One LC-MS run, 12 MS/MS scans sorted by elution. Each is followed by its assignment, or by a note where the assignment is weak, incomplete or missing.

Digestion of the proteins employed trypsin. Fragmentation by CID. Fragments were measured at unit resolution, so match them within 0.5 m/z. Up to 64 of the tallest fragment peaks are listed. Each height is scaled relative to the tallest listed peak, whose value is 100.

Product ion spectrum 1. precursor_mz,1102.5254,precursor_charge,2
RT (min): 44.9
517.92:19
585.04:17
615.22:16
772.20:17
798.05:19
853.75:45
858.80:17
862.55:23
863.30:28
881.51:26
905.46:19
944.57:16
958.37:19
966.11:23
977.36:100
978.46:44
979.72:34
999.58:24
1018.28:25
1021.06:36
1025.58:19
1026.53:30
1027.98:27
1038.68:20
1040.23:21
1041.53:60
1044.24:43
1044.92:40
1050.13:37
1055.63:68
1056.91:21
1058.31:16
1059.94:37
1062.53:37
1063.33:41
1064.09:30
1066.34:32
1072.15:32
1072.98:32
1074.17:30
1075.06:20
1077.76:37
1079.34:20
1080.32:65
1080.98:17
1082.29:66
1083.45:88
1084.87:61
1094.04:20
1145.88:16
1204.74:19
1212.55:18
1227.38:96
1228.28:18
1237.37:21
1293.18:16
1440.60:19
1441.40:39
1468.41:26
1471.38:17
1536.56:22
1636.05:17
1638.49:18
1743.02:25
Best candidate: no peptide assigned

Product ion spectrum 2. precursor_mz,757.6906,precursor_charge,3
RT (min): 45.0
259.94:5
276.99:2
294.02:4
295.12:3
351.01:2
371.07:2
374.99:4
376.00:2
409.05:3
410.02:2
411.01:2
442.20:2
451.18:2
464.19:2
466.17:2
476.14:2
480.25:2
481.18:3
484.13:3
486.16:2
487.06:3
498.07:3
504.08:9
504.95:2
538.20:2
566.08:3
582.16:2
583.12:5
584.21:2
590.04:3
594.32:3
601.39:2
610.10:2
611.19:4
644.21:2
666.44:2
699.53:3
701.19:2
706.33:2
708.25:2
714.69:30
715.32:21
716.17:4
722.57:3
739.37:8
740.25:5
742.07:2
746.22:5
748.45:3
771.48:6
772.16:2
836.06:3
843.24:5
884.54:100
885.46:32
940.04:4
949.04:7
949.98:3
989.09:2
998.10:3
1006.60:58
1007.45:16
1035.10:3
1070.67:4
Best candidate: MQDEPELPGSPEATETRVER (90%)
PTMs: none
Mass error: +0.7 ppm
Order not shown by the fragments: M1-Q2, P5-L7, P8-S10, P11-E12, A13-R20
Labelled peaks:
259.94:5 b2
276.99:2 ?
294.02:4 ?
295.12:3 ?
351.01:2 ?
371.07:2 ?
374.99:4 b3
376.00:2 ?
409.05:3 ?
410.02:2 ?
411.01:2 ?
442.20:2 ?
451.18:2 ?
464.19:2 ?
466.17:2 ?
476.14:2 ?
480.25:2 ?
481.18:3 y8²⁺
484.13:3 ?
486.16:2 ?
487.06:3 b4-NH3
498.07:3 ?
504.08:9 b4
504.95:2 b4 13C
538.20:2 ?
566.08:3 ?
582.16:2 ?
583.12:5 b5-H2O
584.21:2 b5-H2O 13C
590.04:3 ?
594.32:3 y10²⁺
601.39:2 ?
610.10:2 ?
611.19:4 ?
644.21:2 ?
666.44:2 ?
699.53:3 ?
701.19:2 ?
706.33:2 ?
708.25:2 ?
714.69:30 y13²⁺
715.32:21 ?
716.17:4 ?
722.57:3 ?
739.37:8 ?
740.25:5 ?
742.07:2 ?
746.22:5 ?
748.45:3 ?
771.48:6 ?
772.16:2 ?
836.06:3 ?
843.24:5 b7
884.54:100 y16²⁺
885.46:32 ?
940.04:4 ?
949.04:7 y17²⁺
949.98:3 ?
989.09:2 ?
998.10:3 ?
1006.60:58 y18²⁺
1007.45:16 ?
1035.10:3 ?
1070.67:4 ?

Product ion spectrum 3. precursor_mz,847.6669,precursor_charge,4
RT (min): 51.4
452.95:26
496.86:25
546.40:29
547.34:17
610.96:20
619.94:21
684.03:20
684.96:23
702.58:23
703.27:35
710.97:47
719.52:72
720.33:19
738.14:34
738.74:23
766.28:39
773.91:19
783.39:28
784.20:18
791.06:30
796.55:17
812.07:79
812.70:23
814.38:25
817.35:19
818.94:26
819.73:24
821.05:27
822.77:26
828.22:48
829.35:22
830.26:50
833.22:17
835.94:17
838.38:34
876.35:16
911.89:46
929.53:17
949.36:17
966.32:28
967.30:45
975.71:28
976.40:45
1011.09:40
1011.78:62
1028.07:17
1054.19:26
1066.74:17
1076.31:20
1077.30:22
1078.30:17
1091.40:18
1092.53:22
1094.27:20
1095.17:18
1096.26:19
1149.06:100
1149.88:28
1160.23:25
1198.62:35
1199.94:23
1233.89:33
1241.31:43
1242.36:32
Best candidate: RLLGPQNAAAVFQAQNSDVQDSPQHN(+0.98)PEQAR (20%); alternatively RLLGPQNAAAVFQAQN(+0.98)SDVQDSPQHNPEQAR (15%); alternatively RLLGPQNAAAVFQAQNSDVQDSPQ(+0.98)HNPEQAR (10%); alternatively RLLGPQNAAAVFQAQNSDVQ(+0.98)DSPQHNPEQAR (10%)
Labelled peaks (first sequence):
452.95:26 ?
496.86:25 b10²⁺
546.40:29 b11²⁺
547.34:17 ?
610.96:20 ?
619.94:21 b12²⁺
684.03:20 b13²⁺
684.96:23 ?
702.58:23 ?
703.27:35 ?
710.97:47 ?
719.52:72 b14²⁺
720.33:19 ?
738.14:34 ?
738.74:23 ?
766.28:39 ?
773.91:19 ?
783.39:28 b15²⁺
784.20:18 ?
791.06:30 ?
796.55:17 ?
812.07:79 ?
812.70:23 ?
814.38:25 ?
817.35:19 ?
818.94:26 ?
819.73:24 ?
821.05:27 ?
822.77:26 ?
828.22:48 ?
829.35:22 ?
830.26:50 ?
833.22:17 ?
835.94:17 ?
838.38:34 ?
876.35:16 ?
911.89:46 y16²⁺
929.53:17 ?
949.36:17 ?
966.32:28 ?
967.30:45 ?
975.71:28 ?
976.40:45 y17²⁺
1011.09:40 ?
1011.78:62 y18²⁺
1028.07:17 ?
1054.19:26 ?
1066.74:17 ?
1076.31:20 ?
1077.30:22 ?
1078.30:17 ?
1091.40:18 ?
1092.53:22 ?
1094.27:20 ?
1095.17:18 ?
1096.26:19 ?
1149.06:100 y20²⁺
1149.88:28 ?
1160.23:25 ?
1198.62:35 y21²⁺
1199.94:23 ?
1233.89:33 y22²⁺
1241.31:43 ?
1242.36:32 ?

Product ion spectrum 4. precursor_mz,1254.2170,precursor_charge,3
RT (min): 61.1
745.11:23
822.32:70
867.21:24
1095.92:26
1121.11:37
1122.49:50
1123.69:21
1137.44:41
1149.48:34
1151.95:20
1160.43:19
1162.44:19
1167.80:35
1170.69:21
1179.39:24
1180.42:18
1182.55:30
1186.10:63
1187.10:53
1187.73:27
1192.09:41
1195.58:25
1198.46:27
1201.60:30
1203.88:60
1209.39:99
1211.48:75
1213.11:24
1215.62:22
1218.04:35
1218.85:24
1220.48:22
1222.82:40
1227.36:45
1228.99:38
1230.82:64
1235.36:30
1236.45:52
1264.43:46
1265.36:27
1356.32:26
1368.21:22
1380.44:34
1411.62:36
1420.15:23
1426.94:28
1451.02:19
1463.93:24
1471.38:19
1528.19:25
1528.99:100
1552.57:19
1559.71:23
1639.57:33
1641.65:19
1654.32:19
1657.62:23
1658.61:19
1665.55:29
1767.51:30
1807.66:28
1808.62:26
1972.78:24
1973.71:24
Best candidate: QTSDSSVGVNHVSSTTSLGEDYEDDDLVNSDEVMK with an M+1 precursor (90%)
PTMs: none
Order not shown by the fragments: Q1-V7, G8-V12, S13-T15, T16-L18, G19-D24, D26-L27, N29-K35
Labelled peaks:
745.11:23 ?
822.32:70 y7
867.21:24 ?
1095.92:26 ?
1121.11:37 ?
1122.49:50 ?
1123.69:21 ?
1137.44:41 y20²⁺
1149.48:34 y10
1151.95:20 ?
1160.43:19 ?
1162.44:19 ?
1167.80:35 ?
1170.69:21 ?
1179.39:24 ?
1180.42:18 ?
1182.55:30 ?
1186.10:63 ?
1187.10:53 ?
1187.73:27 ?
1192.09:41 ?
1195.58:25 ?
1198.46:27 ?
1201.60:30 ?
1203.88:60 ?
1209.39:99 ?
1211.48:75 b12
1213.11:24 ?
1215.62:22 ?
1218.04:35 ?
1218.85:24 ?
1220.48:22 ?
1222.82:40 ?
1227.36:45 ?
1228.99:38 ?
1230.82:64 ?
1235.36:30 ?
1236.45:52 ?
1264.43:46 y11
1265.36:27 y11 13C
1356.32:26 ?
1368.21:22 ?
1380.44:34 ?
1411.62:36 ?
1420.15:23 b27²⁺
1426.94:28 ?
1451.02:19 ?
1463.93:24 ?
1471.38:19 ?
1528.19:25 y28²⁺
1528.99:100 ?
1552.57:19 ?
1559.71:23 a16
1639.57:33 ?
1641.65:19 ?
1654.32:19 ?
1657.62:23 ?
1658.61:19 ?
1665.55:29 ?
1767.51:30 ?
1807.66:28 ?
1808.62:26 ?
1972.78:24 y17
1973.71:24 ?

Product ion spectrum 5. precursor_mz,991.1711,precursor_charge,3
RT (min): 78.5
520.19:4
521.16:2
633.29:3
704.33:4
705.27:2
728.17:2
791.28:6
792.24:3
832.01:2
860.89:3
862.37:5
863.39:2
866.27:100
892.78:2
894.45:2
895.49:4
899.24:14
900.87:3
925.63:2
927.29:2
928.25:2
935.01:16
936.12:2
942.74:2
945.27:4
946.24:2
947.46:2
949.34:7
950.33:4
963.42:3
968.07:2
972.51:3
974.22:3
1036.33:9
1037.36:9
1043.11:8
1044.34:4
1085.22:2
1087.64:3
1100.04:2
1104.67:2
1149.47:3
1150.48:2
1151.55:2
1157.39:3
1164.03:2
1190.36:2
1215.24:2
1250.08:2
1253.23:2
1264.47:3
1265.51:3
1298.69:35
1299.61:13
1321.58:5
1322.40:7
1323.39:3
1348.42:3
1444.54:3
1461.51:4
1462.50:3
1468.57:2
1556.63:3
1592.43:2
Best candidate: no confident match

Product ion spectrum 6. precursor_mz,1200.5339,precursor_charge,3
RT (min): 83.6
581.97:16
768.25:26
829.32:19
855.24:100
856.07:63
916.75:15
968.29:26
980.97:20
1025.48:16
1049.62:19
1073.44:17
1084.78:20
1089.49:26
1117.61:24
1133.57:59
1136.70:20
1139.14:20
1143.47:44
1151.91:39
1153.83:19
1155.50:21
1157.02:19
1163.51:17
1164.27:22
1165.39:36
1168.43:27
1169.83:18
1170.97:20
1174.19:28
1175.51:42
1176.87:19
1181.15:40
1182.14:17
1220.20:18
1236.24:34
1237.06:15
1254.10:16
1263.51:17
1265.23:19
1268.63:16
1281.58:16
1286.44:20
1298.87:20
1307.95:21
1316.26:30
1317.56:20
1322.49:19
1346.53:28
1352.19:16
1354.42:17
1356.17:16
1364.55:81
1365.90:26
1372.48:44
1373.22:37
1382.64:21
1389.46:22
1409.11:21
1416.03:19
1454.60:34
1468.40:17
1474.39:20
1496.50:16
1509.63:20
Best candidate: KYIYDNVENQWQEFDMNQDGLISWDEYR with an M+1 precursor (60%); alternatively KYIYDNVEN(+0.98)QWQEFDMNQDGLISWDEYR (5%); alternatively KYIYDNVENQWQEFDMNQ(+0.98)DGLISWDEYR (5%); alternatively KYIYDNVENQ(+0.98)WQEFDMNQDGLISWDEYR (5%)
Labelled peaks (first sequence):
581.97:16 y4
768.25:26 y5
829.32:19 ?
855.24:100 y6
856.07:63 y6 13C
916.75:15 ?
968.29:26 y7
980.97:20 ?
1025.48:16 b8
1049.62:19 ?
1073.44:17 y17²⁺
1084.78:20 ?
1089.49:26 ?
1117.61:24 ?
1133.57:59 ?
1136.70:20 ?
1139.14:20 ?
1143.47:44 ?
1151.91:39 ?
1153.83:19 ?
1155.50:21 ?
1157.02:19 ?
1163.51:17 ?
1164.27:22 ?
1165.39:36 ?
1168.43:27 ?
1169.83:18 ?
1170.97:20 ?
1174.19:28 ?
1175.51:42 ?
1176.87:19 ?
1181.15:40 ?
1182.14:17 ?
1220.20:18 ?
1236.24:34 ?
1237.06:15 ?
1254.10:16 ?
1263.51:17 ?
1265.23:19 ?
1268.63:16 ?
1281.58:16 ?
1286.44:20 ?
1298.87:20 ?
1307.95:21 ?
1316.26:30 b21²⁺
1317.56:20 ?
1322.49:19 ?
1346.53:28 ?
1352.19:16 y21²⁺
1354.42:17 ?
1356.17:16 ?
1364.55:81 ?
1365.90:26 ?
1372.48:44 b22²⁺
1373.22:37 ?
1382.64:21 ?
1389.46:22 ?
1409.11:21 ?
1416.03:19 b23²⁺
1454.60:34 ?
1468.40:17 ?
1474.39:20 ?
1496.50:16 ?
1509.63:20 b24²⁺

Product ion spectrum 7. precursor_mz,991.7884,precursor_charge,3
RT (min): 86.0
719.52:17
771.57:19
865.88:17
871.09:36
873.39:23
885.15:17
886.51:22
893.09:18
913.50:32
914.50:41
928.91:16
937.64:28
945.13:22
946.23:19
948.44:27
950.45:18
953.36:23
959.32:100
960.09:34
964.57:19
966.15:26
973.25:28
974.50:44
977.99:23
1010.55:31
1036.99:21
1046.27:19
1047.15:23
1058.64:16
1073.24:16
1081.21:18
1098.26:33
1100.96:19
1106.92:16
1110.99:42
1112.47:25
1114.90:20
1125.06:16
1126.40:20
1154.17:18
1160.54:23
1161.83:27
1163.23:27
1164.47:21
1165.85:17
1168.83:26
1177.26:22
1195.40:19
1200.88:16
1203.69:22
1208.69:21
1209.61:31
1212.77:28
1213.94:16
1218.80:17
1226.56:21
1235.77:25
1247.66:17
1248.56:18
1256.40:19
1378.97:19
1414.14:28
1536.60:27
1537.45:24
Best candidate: AYEDAAEEFHPYIPFFATFDS(+79.97)KVAK (35%)
Labelled peaks:
719.52:17 y12²⁺
771.57:19 ?
865.88:17 ?
871.09:36 y22³⁺
873.39:23 ?
885.15:17 ?
886.51:22 ?
893.09:18 ?
913.50:32 ?
914.50:41 ?
928.91:16 ?
937.64:28 ?
945.13:22 ?
946.23:19 ?
948.44:27 y9-H3PO4
950.45:18 ?
953.36:23 ?
959.32:100 parent-H3PO4³⁺
960.09:34 ?
964.57:19 b16²⁺
966.15:26 ?
973.25:28 ?
974.50:44 y16²⁺
977.99:23 ?
1010.55:31 ?
1036.99:21 ?
1046.27:19 ?
1047.15:23 ?
1058.64:16 ?
1073.24:16 ?
1081.21:18 ?
1098.26:33 ?
1100.96:19 ?
1106.92:16 ?
1110.99:42 ?
1112.47:25 y18²⁺
1114.90:20 ?
1125.06:16 ?
1126.40:20 ?
1154.17:18 ?
1160.54:23 ?
1161.83:27 ?
1163.23:27 ?
1164.47:21 ?
1165.85:17 ?
1168.83:26 ?
1177.26:22 y19²⁺
1195.40:19 ?
1200.88:16 ?
1203.69:22 ?
1208.69:21 ?
1209.61:31 ?
1212.77:28 y20²⁺
1213.94:16 ?
1218.80:17 ?
1226.56:21 ?
1235.77:25 ?
1247.66:17 ?
1248.56:18 ?
1256.40:19 ?
1378.97:19 b23²⁺
1414.14:28 b24²⁺
1536.60:27 b13
1537.45:24 b13 13C

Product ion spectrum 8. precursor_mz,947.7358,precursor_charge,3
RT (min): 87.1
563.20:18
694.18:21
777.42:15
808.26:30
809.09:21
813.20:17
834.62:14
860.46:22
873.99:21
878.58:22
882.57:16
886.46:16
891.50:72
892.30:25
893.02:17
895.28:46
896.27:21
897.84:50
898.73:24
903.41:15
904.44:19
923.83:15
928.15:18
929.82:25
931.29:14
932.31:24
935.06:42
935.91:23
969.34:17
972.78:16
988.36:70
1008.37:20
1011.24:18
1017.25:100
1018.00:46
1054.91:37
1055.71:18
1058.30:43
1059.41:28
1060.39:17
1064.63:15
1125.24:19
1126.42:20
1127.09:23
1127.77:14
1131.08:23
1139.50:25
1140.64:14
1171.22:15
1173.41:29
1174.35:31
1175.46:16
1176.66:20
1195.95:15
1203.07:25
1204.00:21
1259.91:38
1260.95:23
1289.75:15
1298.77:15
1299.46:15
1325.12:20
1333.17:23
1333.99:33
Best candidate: SHCAEPFTEYWTCLDYSNMQLFR (85%)
PTMs: none
Mass error: -6.2 ppm
Order not shown by the fragments: S1-L14, Q20-F22
Labelled peaks:
563.20:18 y4
694.18:21 y5
777.42:15 ?
808.26:30 y6
809.09:21 ?
813.20:17 ?
834.62:14 b14²⁺
860.46:22 ?
873.99:21 ?
878.58:22 ?
882.57:16 ?
886.46:16 ?
891.50:72 ?
892.30:25 ?
893.02:17 ?
895.28:46 y7
896.27:21 y7 13C
897.84:50 ?
898.73:24 ?
903.41:15 ?
904.44:19 ?
923.83:15 ?
928.15:18 ?
929.82:25 ?
931.29:14 ?
932.31:24 ?
935.06:42 ?
935.91:23 ?
969.34:17 ?
972.78:16 ?
988.36:70 ?
1008.37:20 ?
1011.24:18 ?
1017.25:100 b17²⁺
1018.00:46 ?
1054.91:37 ?
1055.71:18 ?
1058.30:43 y8
1059.41:28 y8 13C
1060.39:17 ?
1064.63:15 ?
1125.24:19 ?
1126.42:20 ?
1127.09:23 ?
1127.77:14 ?
1131.08:23 ?
1139.50:25 ?
1140.64:14 ?
1171.22:15 ?
1173.41:29 y9
1174.35:31 ?
1175.46:16 ?
1176.66:20 ?
1195.95:15 ?
1203.07:25 ?
1204.00:21 ?
1259.91:38 ?
1260.95:23 ?
1289.75:15 ?
1298.77:15 ?
1299.46:15 ?
1325.12:20 ?
1333.17:23 ?
1333.99:33 b22²⁺

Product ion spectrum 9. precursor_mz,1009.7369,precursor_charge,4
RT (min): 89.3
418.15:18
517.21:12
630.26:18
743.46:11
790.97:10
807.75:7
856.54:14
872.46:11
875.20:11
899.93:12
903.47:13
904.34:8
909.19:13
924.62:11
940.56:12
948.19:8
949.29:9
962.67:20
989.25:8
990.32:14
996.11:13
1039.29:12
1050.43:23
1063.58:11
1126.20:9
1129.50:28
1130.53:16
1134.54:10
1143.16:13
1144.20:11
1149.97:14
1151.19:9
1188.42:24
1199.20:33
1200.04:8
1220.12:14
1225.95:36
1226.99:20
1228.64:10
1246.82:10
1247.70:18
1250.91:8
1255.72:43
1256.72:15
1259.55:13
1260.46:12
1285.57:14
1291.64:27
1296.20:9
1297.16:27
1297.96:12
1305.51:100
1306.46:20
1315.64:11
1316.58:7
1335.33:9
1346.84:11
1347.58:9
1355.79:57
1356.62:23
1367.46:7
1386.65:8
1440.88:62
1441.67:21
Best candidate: EDGTWGTEHREPAFPFQPGSITEVCITFDQADLTIK (80%)
Labelled peaks:
418.15:18 ?
517.21:12 ?
630.26:18 ?
743.46:11 ?
790.97:10 ?
807.75:7 b14²⁺
856.54:14 ?
872.46:11 ?
875.20:11 ?
899.93:12 ?
903.47:13 y8
904.34:8 y8 13C
909.19:13 ?
924.62:11 ?
940.56:12 ?
948.19:8 ?
949.29:9 ?
962.67:20 b26³⁺
989.25:8 ?
990.32:14 ?
996.11:13 ?
1039.29:12 ?
1050.43:23 y9
1063.58:11 ?
1126.20:9 ?
1129.50:28 ?
1130.53:16 ?
1134.54:10 y10-NH3
1143.16:13 ?
1144.20:11 ?
1149.97:14 b31³⁺ or y31³⁺
1151.19:9 ?
1188.42:24 b32³⁺
1199.20:33 ?
1200.04:8 ?
1220.12:14 ?
1225.95:36 b33³⁺
1226.99:20 ?
1228.64:10 ?
1246.82:10 ?
1247.70:18 y11-NH3
1250.91:8 ?
1255.72:43 ?
1256.72:15 ?
1259.55:13 ?
1260.46:12 ?
1285.57:14 b23²⁺ or y23²⁺
1291.64:27 ?
1296.20:9 ?
1297.16:27 ?
1297.96:12 ?
1305.51:100 ?
1306.46:20 ?
1315.64:11 ?
1316.58:7 ?
1335.33:9 b24²⁺
1346.84:11 ?
1347.58:9 ?
1355.79:57 ?
1356.62:23 ?
1367.46:7 ?
1386.65:8 b25²⁺
1440.88:62 ?
1441.67:21 ?

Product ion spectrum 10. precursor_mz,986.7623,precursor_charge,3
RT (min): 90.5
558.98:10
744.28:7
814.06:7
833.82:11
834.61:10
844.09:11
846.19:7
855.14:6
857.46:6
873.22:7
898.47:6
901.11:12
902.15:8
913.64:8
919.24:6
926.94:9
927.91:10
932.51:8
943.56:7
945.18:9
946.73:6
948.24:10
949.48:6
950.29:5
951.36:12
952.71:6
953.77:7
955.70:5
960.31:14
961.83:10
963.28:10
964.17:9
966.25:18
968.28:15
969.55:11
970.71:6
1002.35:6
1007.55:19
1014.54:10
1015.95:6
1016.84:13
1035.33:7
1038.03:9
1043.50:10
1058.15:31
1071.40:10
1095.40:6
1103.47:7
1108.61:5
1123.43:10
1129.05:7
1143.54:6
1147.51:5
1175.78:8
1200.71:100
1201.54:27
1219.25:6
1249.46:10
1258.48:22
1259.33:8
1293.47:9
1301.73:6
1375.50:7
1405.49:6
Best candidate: EDQSNHSTDDRSPDIQSAGGIPEQGC(+57.02)R with an M+2 precursor (25%)
Labelled peaks:
558.98:10 ?
744.28:7 y14²⁺
814.06:7 ?
833.82:11 ?
834.61:10 ?
844.09:11 ?
846.19:7 ?
855.14:6 ?
857.46:6 ?
873.22:7 ?
898.47:6 y8-H2O
901.11:12 ?
902.15:8 ?
913.64:8 b16²⁺
919.24:6 ?
926.94:9 ?
927.91:10 ?
932.51:8 ?
943.56:7 ?
945.18:9 ?
946.73:6 ?
948.24:10 ?
949.48:6 ?
950.29:5 ?
951.36:12 ?
952.71:6 ?
953.77:7 ?
955.70:5 ?
960.31:14 ?
961.83:10 ?
963.28:10 ?
964.17:9 ?
966.25:18 ?
968.28:15 ?
969.55:11 ?
970.71:6 ?
1002.35:6 ?
1007.55:19 ?
1014.54:10 b9
1015.95:6 ?
1016.84:13 ?
1035.33:7 ?
1038.03:9 ?
1043.50:10 ?
1058.15:31 ?
1071.40:10 ?
1095.40:6 ?
1103.47:7 ?
1108.61:5 ?
1123.43:10 y21²⁺
1129.05:7 ?
1143.54:6 ?
1147.51:5 ?
1175.78:8 ?
1200.71:100 ?
1201.54:27 ?
1219.25:6 b23²⁺
1249.46:10 y23²⁺
1258.48:22 ?
1259.33:8 ?
1293.47:9 ?
1301.73:6 ?
1375.50:7 ?
1405.49:6 ?

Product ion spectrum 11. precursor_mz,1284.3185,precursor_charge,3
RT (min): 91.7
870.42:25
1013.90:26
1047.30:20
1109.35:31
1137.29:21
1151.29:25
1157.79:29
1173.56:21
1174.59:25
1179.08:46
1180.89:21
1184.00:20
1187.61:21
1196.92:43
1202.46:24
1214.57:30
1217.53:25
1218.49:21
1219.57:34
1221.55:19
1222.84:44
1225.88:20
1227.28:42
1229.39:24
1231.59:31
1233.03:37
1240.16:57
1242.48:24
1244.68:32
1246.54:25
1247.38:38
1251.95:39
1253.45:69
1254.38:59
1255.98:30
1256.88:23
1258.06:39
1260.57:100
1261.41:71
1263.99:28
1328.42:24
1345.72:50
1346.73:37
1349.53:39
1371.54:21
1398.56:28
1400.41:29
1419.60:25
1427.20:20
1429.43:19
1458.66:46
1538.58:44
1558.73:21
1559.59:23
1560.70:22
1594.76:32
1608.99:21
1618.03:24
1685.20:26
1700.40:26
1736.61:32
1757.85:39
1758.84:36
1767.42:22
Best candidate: MIHTPDADLDVTNILQADEPTTLATNTLDLNSVLGK with an M+1 precursor (70%)
Labelled peaks:
870.42:25 ?
1013.90:26 ?
1047.30:20 b19²⁺
1109.35:31 b10
1137.29:21 ?
1151.29:25 ?
1157.79:29 y22²⁺
1173.56:21 y11
1174.59:25 ?
1179.08:46 ?
1180.89:21 ?
1184.00:20 ?
1187.61:21 b22-H2O²⁺
1196.92:43 b22²⁺
1202.46:24 ?
1214.57:30 y23²⁺
1217.53:25 ?
1218.49:21 ?
1219.57:34 ?
1221.55:19 ?
1222.84:44 ?
1225.88:20 ?
1227.28:42 ?
1229.39:24 ?
1231.59:31 ?
1233.03:37 ?
1240.16:57 ?
1242.48:24 ?
1244.68:32 ?
1246.54:25 ?
1247.38:38 ?
1251.95:39 ?
1253.45:69 b23²⁺
1254.38:59 ?
1255.98:30 ?
1256.88:23 ?
1258.06:39 ?
1260.57:100 ?
1261.41:71 ?
1263.99:28 ?
1328.42:24 ?
1345.72:50 y13
1346.73:37 y13 13C
1349.53:39 ?
1371.54:21 y26²⁺
1398.56:28 ?
1400.41:29 ?
1419.60:25 ?
1427.20:20 ?
1429.43:19 ?
1458.66:46 y14
1538.58:44 ?
1558.73:21 ?
1559.59:23 y15
1560.70:22 ?
1594.76:32 ?
1608.99:21 ?
1618.03:24 ?
1685.20:26 ?
1700.40:26 ?
1736.61:32 ?
1757.85:39 y17
1758.84:36 y17 13C
1767.42:22 b33²⁺

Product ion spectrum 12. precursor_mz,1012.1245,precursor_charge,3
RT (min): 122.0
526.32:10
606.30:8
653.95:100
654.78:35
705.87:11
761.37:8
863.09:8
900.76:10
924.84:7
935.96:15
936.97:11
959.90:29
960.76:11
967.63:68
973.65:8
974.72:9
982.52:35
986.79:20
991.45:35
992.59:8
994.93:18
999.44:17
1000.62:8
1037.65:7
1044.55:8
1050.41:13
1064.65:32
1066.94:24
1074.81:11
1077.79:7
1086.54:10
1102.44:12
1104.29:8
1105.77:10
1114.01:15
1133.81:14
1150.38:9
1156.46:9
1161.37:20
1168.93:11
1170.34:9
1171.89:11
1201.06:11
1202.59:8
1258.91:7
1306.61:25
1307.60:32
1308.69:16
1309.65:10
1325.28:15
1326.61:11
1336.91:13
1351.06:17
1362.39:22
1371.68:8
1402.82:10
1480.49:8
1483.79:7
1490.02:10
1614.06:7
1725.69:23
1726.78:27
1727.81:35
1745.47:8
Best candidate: unknown